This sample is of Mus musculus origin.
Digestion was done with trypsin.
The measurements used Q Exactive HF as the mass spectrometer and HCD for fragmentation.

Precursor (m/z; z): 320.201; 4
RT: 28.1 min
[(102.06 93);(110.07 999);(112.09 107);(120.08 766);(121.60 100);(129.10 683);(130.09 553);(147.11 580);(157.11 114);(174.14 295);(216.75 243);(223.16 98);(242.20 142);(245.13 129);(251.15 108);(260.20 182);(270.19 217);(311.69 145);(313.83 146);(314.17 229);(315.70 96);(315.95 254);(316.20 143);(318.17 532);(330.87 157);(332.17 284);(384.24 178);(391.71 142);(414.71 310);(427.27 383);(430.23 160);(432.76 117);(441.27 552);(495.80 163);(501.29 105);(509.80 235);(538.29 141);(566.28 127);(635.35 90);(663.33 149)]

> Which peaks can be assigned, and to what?
147.11 → y1
260.20 → y2
270.19 → b2
384.24 → b3
441.27 → b7^2
509.80 → b8^2
129.10 → y1-18
130.09 → y1-17
495.80 → y8-18^2
311.69 → b5-17^2
432.76 → b7-17^2
242.20 → a2
315.70 → prec-18^4
315.95 → prec-17^4
223.16 → int(HI-28)
251.15 → int(HI)
102.06 → imm(E)
110.07 → imm(H)
112.09 → imm(R-17)
316.20 → prec-17^4 iso1

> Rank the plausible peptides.
RINVRIEHIK
Match confidence: very strong, 99%

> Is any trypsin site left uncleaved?
Cleavage was missed after R1 and R5, for a total of 2.

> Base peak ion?
Ion: imm(H). m/z: 110.07. Corresponds to the immonium ion of histidine.

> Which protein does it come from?
Large ribosomal subunit protein eL21 (Rpl21, O09167), residues 88 to 97.